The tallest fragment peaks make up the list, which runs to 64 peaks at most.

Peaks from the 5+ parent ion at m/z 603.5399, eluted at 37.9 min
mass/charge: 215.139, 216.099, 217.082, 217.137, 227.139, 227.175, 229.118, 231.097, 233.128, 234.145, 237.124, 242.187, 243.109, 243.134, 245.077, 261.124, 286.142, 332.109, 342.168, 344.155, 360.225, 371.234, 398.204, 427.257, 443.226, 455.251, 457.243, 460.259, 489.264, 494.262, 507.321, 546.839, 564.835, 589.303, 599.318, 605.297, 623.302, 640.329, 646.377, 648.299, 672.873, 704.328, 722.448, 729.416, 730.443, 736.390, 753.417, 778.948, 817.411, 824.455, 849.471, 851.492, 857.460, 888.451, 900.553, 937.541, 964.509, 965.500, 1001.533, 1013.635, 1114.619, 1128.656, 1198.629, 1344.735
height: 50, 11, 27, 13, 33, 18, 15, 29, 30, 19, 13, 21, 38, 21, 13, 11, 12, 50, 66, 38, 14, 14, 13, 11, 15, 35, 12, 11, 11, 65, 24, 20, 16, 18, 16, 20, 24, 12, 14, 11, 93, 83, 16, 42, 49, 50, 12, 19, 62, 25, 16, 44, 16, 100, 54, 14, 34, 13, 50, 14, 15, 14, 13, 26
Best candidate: KAM(ox)LEDIAILTGGQVISEDLGIKLENVK [near certain]
Modified residues: oxidation on M3
Chemical formula: C132H229N33O44S
Calculated mass: 3012.6417 Da
Protein: Chaperonin GroEL (groEL, A0A0K2G9S5)
Residues: 285-312
Precursor neutral mass: 3012.663 Da
Explained peaks: 215.139 internal LT, 216.099 internal TGG, 217.082 internal SE, 227.175 internal IL, 229.118 internal DI, 242.187 internal IK, 243.109 internal GGQ, 243.134 internal LE, 245.077 internal ED, 261.124 internal M(ox)L, 286.142 internal DLG, 332.109 internal SED, 344.155 b6-NH3²⁺, 360.225 y3, 460.259 b4, 489.264 y4, 507.321 y9²⁺, 564.835 y10²⁺, 589.303 b5, 640.329 b6-CH4SO, 672.873 y12²⁺, 704.328 b6, 729.416 y13²⁺, 730.443 y6, 753.417 b7-CH4SO, 778.948 y14²⁺, 817.411 b7, 824.455 b8-CH4SO, 888.451 b8, 900.553 y8, 937.541 b9-CH4SO, 1001.533 b9, 1013.635 y9, 1114.619 b10, 1128.656 y10, 1198.629 b11-NH3, 1344.735 y12

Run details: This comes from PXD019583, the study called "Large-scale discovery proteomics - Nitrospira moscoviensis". Taxon: Nitrospira moscoviensis. The sample: strain: M-1; genome: NZ_CP011801.1; material: cells; medium: NOB mineral salts medium with nitrite; setting: membrane bioreactor, steady state; extract: membrane protein fraction (DDM solubilised). Protease: trypsin. The instrument used was Q Exactive.